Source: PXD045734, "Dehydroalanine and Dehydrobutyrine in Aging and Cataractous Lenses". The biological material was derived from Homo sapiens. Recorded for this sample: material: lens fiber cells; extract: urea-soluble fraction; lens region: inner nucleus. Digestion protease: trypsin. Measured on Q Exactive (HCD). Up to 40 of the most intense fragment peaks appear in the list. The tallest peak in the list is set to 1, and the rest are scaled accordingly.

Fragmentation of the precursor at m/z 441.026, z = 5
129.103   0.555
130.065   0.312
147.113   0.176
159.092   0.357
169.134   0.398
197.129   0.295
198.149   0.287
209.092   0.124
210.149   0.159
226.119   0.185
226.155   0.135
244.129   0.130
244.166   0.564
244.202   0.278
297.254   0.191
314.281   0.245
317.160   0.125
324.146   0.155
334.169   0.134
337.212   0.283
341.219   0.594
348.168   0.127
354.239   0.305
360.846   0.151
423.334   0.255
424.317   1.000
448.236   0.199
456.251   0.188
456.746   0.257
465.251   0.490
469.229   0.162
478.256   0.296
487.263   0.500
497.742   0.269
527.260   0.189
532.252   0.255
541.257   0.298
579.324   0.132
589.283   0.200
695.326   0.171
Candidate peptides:
* DKQWHLEGSFPVLATEPPK + a sodium ion in place of a proton (+21.982 Da) (site open) (high)
Protein: Beta-crystallin B1 (CRYBB1, P53674)
Residues: 234-252
Protein's organism: Homo sapiens
Neutral mass: 2200.094 Da
Ions assigned:
y1-H2O	129.103
y1	147.113
immonium W	159.092
b2-H2O	226.119
y2-H2O	226.155
b2	244.129
y2	244.166
y3	341.219
b5 2+	348.168
b7 2+	469.229
b8 2+	497.742
b9-H2O 2+	532.252
b9 2+	541.257
b5	695.326